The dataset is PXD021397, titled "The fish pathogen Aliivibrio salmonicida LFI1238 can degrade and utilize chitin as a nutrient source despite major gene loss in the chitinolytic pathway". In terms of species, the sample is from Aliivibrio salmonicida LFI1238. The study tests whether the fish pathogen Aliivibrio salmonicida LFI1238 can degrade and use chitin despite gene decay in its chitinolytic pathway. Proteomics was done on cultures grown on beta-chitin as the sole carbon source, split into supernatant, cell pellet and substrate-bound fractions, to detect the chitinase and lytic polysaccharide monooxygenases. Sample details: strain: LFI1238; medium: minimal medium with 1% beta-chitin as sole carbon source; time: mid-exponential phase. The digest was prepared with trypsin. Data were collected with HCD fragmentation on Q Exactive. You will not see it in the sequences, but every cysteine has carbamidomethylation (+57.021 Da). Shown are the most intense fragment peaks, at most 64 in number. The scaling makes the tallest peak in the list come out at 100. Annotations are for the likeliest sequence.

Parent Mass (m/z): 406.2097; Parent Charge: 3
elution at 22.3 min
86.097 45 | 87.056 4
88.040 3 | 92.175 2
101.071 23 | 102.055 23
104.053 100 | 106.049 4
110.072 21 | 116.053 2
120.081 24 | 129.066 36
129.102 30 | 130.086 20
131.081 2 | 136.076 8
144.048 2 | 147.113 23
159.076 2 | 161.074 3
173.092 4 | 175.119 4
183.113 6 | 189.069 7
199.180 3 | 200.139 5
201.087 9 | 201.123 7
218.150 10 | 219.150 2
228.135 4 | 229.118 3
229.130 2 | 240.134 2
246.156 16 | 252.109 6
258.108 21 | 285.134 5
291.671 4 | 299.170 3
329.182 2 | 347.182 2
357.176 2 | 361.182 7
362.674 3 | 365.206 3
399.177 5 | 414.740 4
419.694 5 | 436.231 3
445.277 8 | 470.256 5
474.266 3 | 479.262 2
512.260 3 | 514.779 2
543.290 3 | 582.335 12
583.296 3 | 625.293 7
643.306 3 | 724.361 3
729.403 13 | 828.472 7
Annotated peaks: 104.05 [imm(M)]; 86.10 [imm(L/I)]; 129.07 [GA internal]; 129.10 [y(1)-H2O]; 120.08 [imm(F)]; 102.06 [imm(E)]; 147.11 [y(1)]; 101.07 [GA-CO internal]; 258.11 [GAE internal]; 110.07 [imm(H)]; 130.09 [y(1)-NH3]; 729.40 [y(6)]; 582.34 [y(5)]; 218.15 [y(2)]; 201.09 [AE internal]; 445.28 [y(4)]; 201.12 [y(2)-NH3]; 189.07 [b(2)]; 828.47 [y(7)]; 252.11 [HN internal]; 285.13 [FH internal]; 470.26 [y(8)-H2O^2]; 200.14 [y(2)-H2O]; 399.18 [FHN internal]; 173.09 [AE-CO internal]; 87.06 [imm(N)]; 291.67 [y(5)^2]; 414.74 [y(7)^2]; 228.14 [NL internal]; 543.29 [y(10)^2]; 299.17 [NLA internal]; 436.23 [HNLA internal]; 229.12 [EV internal]; 161.07 [a(2)]; 365.21 [y(6)^2]; 512.26 [FHNL internal]; 357.18 [GAEV internal]; 514.78 [y(9)^2]; 479.26 [y(8)^2]
Candidate: MGAEVFHNLAK
Assignment confidence: secure
Modified residues: none
Molecular formula: C54H85N15O15S
Calculated mass: 1215.6070 Da
Share of listed intensity explained: 84%
Bonds covered: 9 of 10
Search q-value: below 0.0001
From protein: Enolase (eno, B6EKL8)
Observed mass: 1215.607 Da
Residues whose order the peaks leave open: N8-L9